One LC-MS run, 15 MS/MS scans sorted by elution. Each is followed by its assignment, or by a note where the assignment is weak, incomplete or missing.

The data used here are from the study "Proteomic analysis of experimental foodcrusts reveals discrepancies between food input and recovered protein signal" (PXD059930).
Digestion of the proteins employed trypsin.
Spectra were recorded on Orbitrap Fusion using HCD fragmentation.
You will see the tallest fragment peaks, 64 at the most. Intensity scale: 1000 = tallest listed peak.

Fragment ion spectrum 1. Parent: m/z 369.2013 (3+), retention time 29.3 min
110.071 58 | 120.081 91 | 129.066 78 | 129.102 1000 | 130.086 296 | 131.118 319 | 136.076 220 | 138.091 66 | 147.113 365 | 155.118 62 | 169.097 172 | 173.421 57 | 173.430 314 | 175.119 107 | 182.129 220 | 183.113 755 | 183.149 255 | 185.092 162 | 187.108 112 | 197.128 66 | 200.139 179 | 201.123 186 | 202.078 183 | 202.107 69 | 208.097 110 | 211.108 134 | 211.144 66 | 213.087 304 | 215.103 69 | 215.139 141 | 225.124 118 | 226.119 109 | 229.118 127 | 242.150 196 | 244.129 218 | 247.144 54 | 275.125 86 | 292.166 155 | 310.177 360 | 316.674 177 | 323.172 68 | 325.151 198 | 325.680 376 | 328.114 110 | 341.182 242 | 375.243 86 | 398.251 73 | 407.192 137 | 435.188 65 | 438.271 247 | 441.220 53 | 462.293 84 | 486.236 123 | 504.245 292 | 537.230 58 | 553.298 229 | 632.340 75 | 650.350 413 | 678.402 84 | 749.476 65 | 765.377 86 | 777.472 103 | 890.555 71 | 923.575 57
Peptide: LQVDPDKYK [65%]; else IQVDPDKYK [30%]
Leucine and isoleucine cannot be told apart here.
Labelled peaks under the best match:
  147.113 y1
  310.177 y2
  438.271 y3
  650.350 y5
  325.680 y5^2
  765.377 y6
  242.150 b2
  553.298 b5
  129.102 y1-H2O
  130.086 y1-NH3
  292.166 y2-H2O
  632.340 y5-H2O
  316.674 y5-H2O^2
  225.124 b2-NH3
  328.114 DPD internal
  341.182 PDK internal
  407.192 DKY internal
  504.245 PDKY internal
  136.076 immonium Y

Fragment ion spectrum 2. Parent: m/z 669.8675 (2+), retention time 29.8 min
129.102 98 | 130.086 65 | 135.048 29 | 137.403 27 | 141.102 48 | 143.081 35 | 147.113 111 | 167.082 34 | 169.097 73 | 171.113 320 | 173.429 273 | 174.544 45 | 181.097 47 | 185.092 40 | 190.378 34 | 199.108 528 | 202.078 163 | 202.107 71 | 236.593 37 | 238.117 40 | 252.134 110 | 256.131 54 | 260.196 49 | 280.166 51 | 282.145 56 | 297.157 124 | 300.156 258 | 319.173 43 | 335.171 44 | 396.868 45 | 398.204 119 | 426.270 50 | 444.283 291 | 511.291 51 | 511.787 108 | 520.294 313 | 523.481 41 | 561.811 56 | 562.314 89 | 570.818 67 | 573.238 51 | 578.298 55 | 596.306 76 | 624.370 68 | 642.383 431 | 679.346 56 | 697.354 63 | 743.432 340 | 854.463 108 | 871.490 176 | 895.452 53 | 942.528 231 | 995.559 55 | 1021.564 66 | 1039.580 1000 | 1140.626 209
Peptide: TPTPAQTPTPSLK [99%]
Mass error: +1.0 ppm
Backbone bonds with an ion: 9 of 12
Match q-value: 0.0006
Labelled peaks:
  147.113 y1
  260.196 y2
  444.283 y4
  642.383 y6
  743.432 y7
  871.490 y8
  942.528 y9
  1039.580 y10
  520.294 y10^2
  1140.626 y11
  570.818 y11^2
  199.108 b2
  300.156 b3
  596.306 b6
  697.354 b7
  895.452 b9
  129.102 y1-H2O
  130.086 y1-NH3
  426.270 y4-H2O
  624.370 y6-H2O
  854.463 y8-NH3
  1021.564 y10-H2O
  511.291 y10-H2O^2
  561.811 y11-H2O^2
  181.097 b2-H2O
  282.145 b3-H2O
  578.298 b6-H2O
  679.346 b7-H2O
  171.113 a2
  141.102 PA-CO internal
  167.082 PS-H2O internal
  169.097 PA internal
  185.092 PS internal
  297.157 PAQ internal
  398.204 TPAQ internal

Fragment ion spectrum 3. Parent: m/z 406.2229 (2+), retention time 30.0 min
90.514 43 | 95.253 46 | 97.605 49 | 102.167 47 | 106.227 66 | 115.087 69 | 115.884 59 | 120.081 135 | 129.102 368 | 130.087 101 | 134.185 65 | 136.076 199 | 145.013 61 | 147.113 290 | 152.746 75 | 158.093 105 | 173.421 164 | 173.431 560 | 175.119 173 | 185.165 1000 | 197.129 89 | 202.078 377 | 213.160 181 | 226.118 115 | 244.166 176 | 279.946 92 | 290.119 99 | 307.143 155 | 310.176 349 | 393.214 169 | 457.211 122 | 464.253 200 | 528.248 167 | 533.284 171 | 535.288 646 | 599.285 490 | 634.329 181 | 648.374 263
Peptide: VLAAM(ox)YK [99%]
Mass error: +0.4 ppm
Backbone bonds with an ion: 5 of 6
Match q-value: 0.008
Labelled peaks:
  147.113 y1
  310.176 y2
  457.211 y3
  528.248 y4
  599.285 y5
  213.160 b2
  129.102 y1-H2O
  130.087 y1-NH3
  393.214 y3-CH4SO
  464.253 y4-CH4SO
  535.288 y5-CH4SO
  648.374 y6-CH4SO
  185.165 a2
  290.119 AAM(ox) internal
  136.076 immonium Y

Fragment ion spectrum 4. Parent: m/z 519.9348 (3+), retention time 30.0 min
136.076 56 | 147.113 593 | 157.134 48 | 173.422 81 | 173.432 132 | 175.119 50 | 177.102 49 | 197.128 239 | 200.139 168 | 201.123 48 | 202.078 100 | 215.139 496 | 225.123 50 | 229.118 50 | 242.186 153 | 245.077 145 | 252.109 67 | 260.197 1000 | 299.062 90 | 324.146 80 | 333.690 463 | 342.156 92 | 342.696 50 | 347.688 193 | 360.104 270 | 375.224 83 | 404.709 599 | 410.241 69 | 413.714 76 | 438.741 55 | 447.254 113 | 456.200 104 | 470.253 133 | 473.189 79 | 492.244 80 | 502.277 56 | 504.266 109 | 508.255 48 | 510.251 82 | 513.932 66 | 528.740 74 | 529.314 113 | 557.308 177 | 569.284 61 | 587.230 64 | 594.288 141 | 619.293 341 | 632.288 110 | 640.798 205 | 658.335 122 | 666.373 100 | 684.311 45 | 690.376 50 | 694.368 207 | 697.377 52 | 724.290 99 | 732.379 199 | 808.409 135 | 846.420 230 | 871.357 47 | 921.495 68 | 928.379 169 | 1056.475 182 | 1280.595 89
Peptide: ELKGFHNIDEDIK [99%]
Mass error: -0.6 ppm
Backbone bonds with an ion: 10 of 12
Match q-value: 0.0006
Labelled peaks:
  147.113 y1
  260.197 y2
  375.224 y3
  504.266 y4
  619.293 y5
  732.379 y6
  846.420 y7
  492.244 y8^2
  594.288 y10^2
  658.335 y11^2
  413.714 b7^2
  470.253 b8^2
  242.186 y2-H2O
  225.123 b2-H2O
  410.241 b4-H2O
  557.308 b5-H2O
  694.368 b6-H2O
  347.688 b6-H2O^2
  808.409 b7-H2O
  404.709 b7-H2O^2
  921.495 b8-H2O
  1280.595 b11-H2O
  640.798 b11-H2O^2
  215.139 a2
  513.932 precursor-H2O^3
  201.123 ID-CO internal
  229.118 ID internal
  245.077 DE internal
  252.109 HN internal
  342.156 GFH internal
  360.104 DED internal
  456.200 GFHN internal
  473.189 IDED internal

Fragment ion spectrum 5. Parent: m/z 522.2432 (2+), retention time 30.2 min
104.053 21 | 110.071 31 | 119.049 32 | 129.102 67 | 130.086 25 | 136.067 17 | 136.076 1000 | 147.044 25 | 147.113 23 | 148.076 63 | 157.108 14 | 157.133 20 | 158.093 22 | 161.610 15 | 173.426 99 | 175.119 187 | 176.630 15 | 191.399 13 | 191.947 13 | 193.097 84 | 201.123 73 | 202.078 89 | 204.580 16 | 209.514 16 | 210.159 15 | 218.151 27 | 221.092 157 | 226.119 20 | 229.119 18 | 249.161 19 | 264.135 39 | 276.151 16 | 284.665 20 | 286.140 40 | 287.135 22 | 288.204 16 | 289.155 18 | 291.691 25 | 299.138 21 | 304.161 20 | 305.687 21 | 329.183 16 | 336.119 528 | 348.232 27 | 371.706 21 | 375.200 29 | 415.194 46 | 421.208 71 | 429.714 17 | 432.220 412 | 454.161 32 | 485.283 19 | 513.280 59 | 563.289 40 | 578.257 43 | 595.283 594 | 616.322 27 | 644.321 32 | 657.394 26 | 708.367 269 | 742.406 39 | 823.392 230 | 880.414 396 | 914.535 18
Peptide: YGDLYGAER [99%]
Mass error: -0.1 ppm
Backbone bonds with an ion: 8 of 8
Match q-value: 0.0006
Labelled peaks:
  175.119 y1
  304.161 y2
  375.200 y3
  432.220 y4
  595.283 y5
  708.367 y6
  823.392 y7
  880.414 y8
  221.092 b2
  336.119 b3
  157.108 y1-H2O
  158.093 y1-NH3
  287.135 y2-NH3
  415.194 y4-NH3
  578.257 y5-NH3
  193.097 a2
  201.123 DL-CO internal
  229.119 DL internal
  286.140 GDL internal
  136.076 immonium Y

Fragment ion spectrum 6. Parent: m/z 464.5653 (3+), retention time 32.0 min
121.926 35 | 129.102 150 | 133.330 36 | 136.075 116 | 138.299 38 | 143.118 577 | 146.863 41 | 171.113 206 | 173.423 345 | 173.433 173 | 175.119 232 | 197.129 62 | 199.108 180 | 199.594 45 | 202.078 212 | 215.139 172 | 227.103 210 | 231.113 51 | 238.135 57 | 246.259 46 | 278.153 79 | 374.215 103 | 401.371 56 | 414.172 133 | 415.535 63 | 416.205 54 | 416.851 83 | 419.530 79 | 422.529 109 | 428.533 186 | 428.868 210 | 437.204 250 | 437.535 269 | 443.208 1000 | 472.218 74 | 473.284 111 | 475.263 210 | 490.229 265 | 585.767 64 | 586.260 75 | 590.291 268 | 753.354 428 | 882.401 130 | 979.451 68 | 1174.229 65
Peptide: GLEIPEYDGKDR [99%]
Mass error: +0.9 ppm
Backbone bonds with an ion: 7 of 11
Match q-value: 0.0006
Labelled peaks:
  175.119 y1
  475.263 y4
  238.135 y4^2
  590.291 y5
  753.354 y6
  882.401 y7
  979.451 y8
  490.229 y8^2
  171.113 b2
  143.118 a2
  136.075 immonium Y

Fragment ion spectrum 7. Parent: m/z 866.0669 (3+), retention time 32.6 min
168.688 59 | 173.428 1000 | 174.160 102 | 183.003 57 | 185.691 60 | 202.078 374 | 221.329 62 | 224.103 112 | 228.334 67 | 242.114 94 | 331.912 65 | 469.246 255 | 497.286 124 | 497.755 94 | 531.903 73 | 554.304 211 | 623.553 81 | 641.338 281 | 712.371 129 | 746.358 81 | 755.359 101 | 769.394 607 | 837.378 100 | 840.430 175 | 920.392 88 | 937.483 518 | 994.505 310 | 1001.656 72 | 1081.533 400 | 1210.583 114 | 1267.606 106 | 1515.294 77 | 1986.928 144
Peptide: GFTGMQGPSGPAGPSGESGPAGASGPAGPR [90%]
Mass error: +0.6 ppm
Backbone bonds with an ion: 12 of 29
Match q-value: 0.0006
Labelled peaks:
  497.286 y5
  554.304 y6
  641.338 y7
  712.371 y8
  769.394 y9
  840.430 y10
  937.483 y11
  469.246 y11^2
  994.505 y12
  497.755 y12^2
  1081.533 y13
  1210.583 y14
  1267.606 y15
  920.392 b10
  224.103 GPS-H2O internal
  242.114 GPS internal

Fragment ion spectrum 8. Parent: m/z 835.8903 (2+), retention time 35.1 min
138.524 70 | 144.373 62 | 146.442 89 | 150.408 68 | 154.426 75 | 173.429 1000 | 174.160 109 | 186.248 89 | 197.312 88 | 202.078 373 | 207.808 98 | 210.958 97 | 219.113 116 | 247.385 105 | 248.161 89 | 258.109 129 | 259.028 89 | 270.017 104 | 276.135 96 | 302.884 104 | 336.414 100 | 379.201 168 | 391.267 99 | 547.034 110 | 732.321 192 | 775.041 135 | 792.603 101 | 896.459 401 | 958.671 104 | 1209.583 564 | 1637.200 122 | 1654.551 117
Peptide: AGFGEPSEPSAYVMTK [90%]
Mass error: +0.2 ppm
Backbone bonds with an ion: 5 of 15
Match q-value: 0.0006
Labelled peaks:
  248.161 y2
  379.201 y3
  896.459 y8
  1209.583 y11
  276.135 b3

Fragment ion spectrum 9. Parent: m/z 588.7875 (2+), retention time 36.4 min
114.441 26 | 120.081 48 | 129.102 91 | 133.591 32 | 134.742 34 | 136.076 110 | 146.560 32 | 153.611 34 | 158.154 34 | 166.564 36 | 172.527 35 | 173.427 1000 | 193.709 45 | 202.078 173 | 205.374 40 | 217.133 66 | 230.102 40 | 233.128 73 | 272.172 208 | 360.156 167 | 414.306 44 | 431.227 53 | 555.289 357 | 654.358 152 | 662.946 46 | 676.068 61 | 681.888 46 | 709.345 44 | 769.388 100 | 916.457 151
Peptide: YPFDVPGEPR [99%]
Mass error: -0.6 ppm
Backbone bonds with an ion: 5 of 9
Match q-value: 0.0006
Labelled peaks:
  272.172 y2
  555.289 y5
  654.358 y6
  769.388 y7
  916.457 y8
  233.128 a2
  360.156 PFD internal
  120.081 immonium F
  136.076 immonium Y

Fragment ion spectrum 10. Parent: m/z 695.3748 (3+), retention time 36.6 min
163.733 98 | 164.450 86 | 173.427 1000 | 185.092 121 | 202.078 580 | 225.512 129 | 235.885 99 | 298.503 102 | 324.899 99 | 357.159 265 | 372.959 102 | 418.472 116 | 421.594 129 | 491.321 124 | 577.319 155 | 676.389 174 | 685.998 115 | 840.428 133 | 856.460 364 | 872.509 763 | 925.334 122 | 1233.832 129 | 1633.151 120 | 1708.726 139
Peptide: SPFEKPGIPMQPVVTEVTK [90%]
Mass error: +0.1 ppm
Backbone bonds with an ion: 5 of 18
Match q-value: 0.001
Labelled peaks:
  577.319 y5
  676.389 y6
  872.509 y8
  185.092 b2
  856.460 b8
  357.159 PMQ internal

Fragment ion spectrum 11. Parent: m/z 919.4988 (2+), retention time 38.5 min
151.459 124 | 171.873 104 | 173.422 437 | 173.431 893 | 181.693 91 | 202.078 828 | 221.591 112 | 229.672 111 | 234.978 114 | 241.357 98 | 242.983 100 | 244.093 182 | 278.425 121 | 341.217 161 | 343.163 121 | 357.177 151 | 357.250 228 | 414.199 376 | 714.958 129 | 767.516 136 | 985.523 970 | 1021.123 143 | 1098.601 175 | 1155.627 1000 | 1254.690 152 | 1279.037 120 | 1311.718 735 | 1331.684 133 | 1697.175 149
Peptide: AVNELGVGLPAETTEPIK [90%]
Mass error: -0.1 ppm
Backbone bonds with an ion: 7 of 17
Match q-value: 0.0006
Labelled peaks:
  357.250 y3
  985.523 y9
  1098.601 y10
  1155.627 y11
  1254.690 y12
  1311.718 y13
  414.199 b4
  244.093 NE internal
  343.163 VNE internal
  357.177 NEL internal

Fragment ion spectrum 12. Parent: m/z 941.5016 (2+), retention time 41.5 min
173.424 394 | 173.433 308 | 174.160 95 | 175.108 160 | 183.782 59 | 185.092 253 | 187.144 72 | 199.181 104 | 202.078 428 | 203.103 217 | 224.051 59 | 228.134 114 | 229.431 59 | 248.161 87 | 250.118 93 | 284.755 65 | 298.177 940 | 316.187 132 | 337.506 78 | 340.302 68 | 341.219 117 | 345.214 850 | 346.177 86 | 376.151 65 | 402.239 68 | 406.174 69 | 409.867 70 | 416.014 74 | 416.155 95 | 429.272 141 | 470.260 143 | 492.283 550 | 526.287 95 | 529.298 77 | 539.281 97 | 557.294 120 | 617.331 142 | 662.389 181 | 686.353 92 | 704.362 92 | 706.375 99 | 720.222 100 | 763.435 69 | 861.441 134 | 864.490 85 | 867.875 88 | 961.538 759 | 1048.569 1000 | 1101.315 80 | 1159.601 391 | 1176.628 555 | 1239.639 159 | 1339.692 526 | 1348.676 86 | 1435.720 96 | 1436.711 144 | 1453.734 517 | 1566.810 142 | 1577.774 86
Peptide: TTILNYQSPTTGLFPTK [99%]
Mass error: +0.1 ppm
Backbone bonds with an ion: 13 of 16
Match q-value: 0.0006
Labelled peaks:
  248.161 y2
  345.214 y3
  492.283 y4
  662.389 y6
  763.435 y7
  864.490 y8
  961.538 y9
  1048.569 y10
  1176.628 y11
  1339.692 y12
  1453.734 y13
  1566.810 y14
  203.103 b2
  316.187 b3
  429.272 b4
  706.375 b6
  1159.601 y11-NH3
  1435.720 y13-H2O
  1436.711 y13-NH3
  185.092 b2-H2O
  298.177 b3-H2O
  526.287 b5-NH3
  175.108 a2
  228.134 LN internal
  341.219 ILN internal
  346.177 FPT internal
  406.174 NYQ internal
  470.260 PTTGL internal
  617.331 PTTGLF internal

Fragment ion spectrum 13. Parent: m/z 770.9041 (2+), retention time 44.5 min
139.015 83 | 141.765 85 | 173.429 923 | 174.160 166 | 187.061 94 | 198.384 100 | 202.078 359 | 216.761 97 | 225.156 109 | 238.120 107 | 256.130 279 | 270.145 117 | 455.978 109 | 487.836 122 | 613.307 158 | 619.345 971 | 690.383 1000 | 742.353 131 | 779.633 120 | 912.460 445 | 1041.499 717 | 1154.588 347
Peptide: VSSLIEGLEYQFR [90%]
Mass error: +0.2 ppm
Backbone bonds with an ion: 5 of 12
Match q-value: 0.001
Labelled peaks:
  613.307 y4
  742.353 y5
  912.460 y7
  1041.499 y8
  1154.588 y9
  256.130 b3-H2O

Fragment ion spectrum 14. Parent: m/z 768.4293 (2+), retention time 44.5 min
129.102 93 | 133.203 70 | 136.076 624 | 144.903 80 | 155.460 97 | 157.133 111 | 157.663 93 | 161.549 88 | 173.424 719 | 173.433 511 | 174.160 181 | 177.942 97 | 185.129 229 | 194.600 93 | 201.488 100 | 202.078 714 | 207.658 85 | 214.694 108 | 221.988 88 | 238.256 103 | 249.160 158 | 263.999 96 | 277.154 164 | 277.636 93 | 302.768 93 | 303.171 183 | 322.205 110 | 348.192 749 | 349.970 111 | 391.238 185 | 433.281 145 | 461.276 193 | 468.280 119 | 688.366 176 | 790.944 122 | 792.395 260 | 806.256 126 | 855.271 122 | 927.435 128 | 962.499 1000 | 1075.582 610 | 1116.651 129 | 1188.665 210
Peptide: IAYLLGLNSAEMLK [90%]
Mass error: +0.7 ppm
Backbone bonds with an ion: 6 of 13
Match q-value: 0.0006
Labelled peaks:
  391.238 y3
  792.395 y7
  962.499 y9
  1075.582 y10
  1188.665 y11
  185.129 b2
  348.192 b3
  461.276 b4
  129.102 y1-H2O
  157.133 a2
  433.281 a4
  249.160 YL-CO internal
  277.154 YL internal
  136.076 immonium Y

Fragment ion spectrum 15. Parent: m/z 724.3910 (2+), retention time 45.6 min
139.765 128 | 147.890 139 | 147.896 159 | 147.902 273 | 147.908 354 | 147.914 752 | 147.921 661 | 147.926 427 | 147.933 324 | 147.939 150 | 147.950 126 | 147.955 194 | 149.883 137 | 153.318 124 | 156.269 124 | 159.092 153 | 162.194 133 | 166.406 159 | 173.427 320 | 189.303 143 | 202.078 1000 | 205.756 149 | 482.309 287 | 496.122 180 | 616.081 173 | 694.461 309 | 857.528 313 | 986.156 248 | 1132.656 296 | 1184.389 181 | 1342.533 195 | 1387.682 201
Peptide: WEQFYVIPLPR [90%]
Mass error: +1.0 ppm
Backbone bonds with an ion: 4 of 10
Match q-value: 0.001
Labelled peaks:
  482.309 y4
  694.461 y6
  857.528 y7
  1132.656 y9
  159.092 immonium W